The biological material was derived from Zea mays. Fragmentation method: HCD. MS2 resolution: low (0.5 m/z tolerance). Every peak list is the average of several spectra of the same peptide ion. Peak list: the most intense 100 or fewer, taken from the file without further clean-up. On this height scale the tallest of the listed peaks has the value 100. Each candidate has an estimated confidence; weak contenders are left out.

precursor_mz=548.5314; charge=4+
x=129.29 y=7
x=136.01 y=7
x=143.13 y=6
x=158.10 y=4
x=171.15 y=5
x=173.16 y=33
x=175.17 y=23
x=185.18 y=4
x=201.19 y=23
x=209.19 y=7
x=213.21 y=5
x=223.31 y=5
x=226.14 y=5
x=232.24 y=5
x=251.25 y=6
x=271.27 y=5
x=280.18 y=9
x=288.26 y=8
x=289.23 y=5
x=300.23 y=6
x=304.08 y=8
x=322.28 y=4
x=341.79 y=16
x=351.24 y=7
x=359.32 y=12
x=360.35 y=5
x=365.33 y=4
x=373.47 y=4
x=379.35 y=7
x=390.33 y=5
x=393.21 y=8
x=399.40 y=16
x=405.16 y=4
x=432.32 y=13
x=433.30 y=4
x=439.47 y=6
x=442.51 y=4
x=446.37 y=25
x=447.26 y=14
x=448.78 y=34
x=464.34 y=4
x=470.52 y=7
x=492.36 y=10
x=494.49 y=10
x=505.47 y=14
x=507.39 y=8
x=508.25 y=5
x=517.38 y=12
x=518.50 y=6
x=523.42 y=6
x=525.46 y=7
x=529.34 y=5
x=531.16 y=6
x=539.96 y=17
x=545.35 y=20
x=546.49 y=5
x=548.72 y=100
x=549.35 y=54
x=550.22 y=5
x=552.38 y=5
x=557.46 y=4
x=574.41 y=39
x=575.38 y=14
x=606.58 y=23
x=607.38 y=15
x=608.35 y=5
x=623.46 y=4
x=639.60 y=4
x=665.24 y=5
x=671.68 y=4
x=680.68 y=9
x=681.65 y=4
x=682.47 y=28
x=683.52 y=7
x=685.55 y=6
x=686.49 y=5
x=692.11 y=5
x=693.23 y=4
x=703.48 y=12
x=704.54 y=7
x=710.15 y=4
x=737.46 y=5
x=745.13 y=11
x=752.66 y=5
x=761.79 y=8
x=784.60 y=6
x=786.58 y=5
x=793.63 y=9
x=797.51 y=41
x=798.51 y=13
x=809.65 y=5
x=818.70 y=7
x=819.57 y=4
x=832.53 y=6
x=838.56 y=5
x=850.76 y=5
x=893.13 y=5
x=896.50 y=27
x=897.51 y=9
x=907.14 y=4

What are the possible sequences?
VAAHLNPQRPQM(+15.99)EEGASALR, 99%

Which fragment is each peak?
b2 171.15
y1 175.17
y2-NH3 271.27
y2 288.26
y3 359.32
b4 379.35
y4 446.37
b5 492.36
b9^2 494.49
y5 517.38
y5 M+1 518.50
y6 574.41
y6 M+1 575.38
y7 or b7 703.48
y13^2 or b13^2 745.13
y14^2 793.63
b14^2 809.65
y8 832.53
y15^2 850.76
y16^2 907.14

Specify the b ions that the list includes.
b2, b4, b5, b9 and b14.

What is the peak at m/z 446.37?
For m/z 446.37, the assignment is y4: the last 4 residues (SALR), charge 1+.